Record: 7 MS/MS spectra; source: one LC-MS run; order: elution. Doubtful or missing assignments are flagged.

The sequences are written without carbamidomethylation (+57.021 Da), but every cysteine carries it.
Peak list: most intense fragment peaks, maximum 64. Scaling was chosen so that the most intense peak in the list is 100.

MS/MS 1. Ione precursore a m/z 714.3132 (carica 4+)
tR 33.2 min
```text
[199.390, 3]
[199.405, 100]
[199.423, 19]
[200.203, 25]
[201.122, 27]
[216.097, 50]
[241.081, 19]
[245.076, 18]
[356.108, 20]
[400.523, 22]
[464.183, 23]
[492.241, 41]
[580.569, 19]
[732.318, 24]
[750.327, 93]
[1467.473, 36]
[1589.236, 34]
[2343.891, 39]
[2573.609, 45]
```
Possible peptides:
- LSQEDETDLDGTREEEEKEETTDR - 0.60
Peak annotations: 201.122 b2 | 492.241 y4 | 732.318 y6-18 | 750.327 y6

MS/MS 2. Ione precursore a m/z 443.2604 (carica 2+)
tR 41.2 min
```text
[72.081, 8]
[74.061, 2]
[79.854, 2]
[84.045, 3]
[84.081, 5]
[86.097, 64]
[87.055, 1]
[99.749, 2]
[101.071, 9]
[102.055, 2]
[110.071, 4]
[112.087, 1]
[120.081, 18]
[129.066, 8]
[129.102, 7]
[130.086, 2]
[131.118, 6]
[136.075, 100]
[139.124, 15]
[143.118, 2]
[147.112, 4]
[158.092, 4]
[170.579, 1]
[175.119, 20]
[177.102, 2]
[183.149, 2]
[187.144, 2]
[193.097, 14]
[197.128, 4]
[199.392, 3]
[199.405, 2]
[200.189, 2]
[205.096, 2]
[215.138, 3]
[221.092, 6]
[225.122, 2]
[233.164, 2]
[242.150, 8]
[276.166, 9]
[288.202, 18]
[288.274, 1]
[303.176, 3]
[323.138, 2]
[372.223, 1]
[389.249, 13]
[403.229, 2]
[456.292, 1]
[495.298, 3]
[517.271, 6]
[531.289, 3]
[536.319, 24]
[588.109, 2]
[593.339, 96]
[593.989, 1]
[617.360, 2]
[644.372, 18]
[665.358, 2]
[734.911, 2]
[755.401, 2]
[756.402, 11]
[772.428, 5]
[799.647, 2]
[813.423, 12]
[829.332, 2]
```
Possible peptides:
- IQLQDLR - 0.95
Calculated mass: 884.5080 Da
Peak annotations: 84.045 imm. Q-17 | 86.097 imm. L/I | 101.071 imm. Q | 112.087 imm. R-17 | 158.092 y1-17 | 175.119 y1 | 225.122 b2-17 | 242.150 b2 | 288.202 y2 | 403.229 y3 | 531.289 y4 | 644.372 y5 | 755.401 y6-17 | 772.428 y6
Another precursor seems to contribute: AGYGFITR [z=2] - 129.066 b2 | 276.166 y2 | 389.249 y3 | 536.319 y4 | 593.339 y5 | 756.402 y6 | 813.423 y7

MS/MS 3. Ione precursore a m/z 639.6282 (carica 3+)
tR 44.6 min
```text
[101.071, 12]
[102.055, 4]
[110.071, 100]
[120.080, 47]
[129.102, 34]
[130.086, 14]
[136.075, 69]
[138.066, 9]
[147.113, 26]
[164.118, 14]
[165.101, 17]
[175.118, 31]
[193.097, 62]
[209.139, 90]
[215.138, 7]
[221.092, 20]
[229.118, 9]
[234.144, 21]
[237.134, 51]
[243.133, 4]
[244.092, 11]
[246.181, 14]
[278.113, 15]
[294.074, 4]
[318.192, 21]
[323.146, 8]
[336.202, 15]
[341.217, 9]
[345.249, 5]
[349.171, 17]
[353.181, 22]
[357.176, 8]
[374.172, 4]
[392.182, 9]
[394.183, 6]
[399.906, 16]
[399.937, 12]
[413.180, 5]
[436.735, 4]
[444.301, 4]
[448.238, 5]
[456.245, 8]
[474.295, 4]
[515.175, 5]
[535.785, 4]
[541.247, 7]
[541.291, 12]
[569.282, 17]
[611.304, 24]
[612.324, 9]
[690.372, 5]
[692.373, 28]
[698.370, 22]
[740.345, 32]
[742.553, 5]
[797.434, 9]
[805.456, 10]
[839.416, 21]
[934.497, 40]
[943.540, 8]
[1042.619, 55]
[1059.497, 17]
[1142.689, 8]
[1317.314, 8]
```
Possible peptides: no confident match
Part of the spectrum fits: GYGYVEYVDSK [z=2] - 147.113 y1 | 221.092 b2 | 234.144 y2 | 278.113 b3 | 349.171 y3 | 448.238 y4 | 611.304 y5 | 740.345 y6 | 839.416 y7 | 1059.497 y9

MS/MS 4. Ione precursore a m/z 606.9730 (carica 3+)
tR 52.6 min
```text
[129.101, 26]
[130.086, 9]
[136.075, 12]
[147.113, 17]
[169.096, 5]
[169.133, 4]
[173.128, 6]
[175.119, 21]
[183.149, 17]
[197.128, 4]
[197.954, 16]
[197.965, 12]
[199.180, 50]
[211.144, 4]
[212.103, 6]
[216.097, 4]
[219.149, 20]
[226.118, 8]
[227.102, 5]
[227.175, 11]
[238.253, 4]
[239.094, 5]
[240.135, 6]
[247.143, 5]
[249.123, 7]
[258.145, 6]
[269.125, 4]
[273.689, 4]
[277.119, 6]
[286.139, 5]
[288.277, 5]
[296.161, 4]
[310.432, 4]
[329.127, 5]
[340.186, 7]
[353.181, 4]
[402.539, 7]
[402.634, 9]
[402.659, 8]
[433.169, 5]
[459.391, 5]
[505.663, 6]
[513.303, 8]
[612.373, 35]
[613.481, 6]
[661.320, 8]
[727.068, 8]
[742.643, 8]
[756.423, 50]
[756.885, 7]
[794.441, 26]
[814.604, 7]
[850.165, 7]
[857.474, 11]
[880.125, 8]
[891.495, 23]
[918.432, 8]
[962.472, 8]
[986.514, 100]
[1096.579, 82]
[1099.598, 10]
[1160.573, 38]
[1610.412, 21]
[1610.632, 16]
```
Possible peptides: unidentified

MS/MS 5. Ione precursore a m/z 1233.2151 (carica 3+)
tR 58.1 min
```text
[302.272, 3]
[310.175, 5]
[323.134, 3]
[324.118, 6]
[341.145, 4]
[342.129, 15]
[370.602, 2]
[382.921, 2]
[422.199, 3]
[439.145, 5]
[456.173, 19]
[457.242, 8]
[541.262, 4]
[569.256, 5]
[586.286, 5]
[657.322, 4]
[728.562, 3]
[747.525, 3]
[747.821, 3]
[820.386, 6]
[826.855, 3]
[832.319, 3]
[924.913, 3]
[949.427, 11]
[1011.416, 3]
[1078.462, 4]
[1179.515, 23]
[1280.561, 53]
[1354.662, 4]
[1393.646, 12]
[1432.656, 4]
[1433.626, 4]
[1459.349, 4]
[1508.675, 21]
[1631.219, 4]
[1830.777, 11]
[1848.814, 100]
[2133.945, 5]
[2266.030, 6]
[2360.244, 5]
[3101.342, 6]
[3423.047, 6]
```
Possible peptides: no reliable match

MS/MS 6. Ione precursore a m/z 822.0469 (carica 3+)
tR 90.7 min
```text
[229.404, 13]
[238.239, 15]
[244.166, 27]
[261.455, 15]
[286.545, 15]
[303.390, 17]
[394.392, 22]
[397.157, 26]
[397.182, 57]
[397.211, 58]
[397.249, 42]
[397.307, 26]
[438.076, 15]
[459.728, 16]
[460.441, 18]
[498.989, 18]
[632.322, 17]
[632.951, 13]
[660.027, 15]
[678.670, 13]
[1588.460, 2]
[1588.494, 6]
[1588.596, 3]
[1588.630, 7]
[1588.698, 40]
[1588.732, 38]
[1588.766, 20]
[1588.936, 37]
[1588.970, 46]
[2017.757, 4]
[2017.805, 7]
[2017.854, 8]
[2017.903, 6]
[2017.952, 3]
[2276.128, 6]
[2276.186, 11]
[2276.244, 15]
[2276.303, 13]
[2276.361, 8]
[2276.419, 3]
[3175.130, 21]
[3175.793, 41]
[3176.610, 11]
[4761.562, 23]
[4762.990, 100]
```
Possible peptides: none found

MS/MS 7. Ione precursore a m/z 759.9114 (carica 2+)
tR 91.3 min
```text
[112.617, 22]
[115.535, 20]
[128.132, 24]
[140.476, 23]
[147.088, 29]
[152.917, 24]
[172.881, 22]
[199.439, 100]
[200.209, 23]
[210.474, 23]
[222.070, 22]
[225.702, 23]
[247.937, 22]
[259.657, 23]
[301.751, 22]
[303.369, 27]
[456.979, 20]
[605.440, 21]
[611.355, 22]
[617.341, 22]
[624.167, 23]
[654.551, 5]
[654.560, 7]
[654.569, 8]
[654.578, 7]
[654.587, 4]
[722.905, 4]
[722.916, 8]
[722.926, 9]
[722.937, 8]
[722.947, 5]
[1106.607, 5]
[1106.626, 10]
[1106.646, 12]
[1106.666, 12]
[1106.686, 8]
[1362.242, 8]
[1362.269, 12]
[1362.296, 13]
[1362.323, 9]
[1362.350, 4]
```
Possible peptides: unassigned

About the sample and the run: This one is from Schistosoma mansoni. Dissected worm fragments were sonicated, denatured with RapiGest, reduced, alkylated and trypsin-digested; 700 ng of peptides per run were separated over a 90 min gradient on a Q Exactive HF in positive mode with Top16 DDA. Proteins were digested with trypsin. These spectra were measured on Q Exactive HF.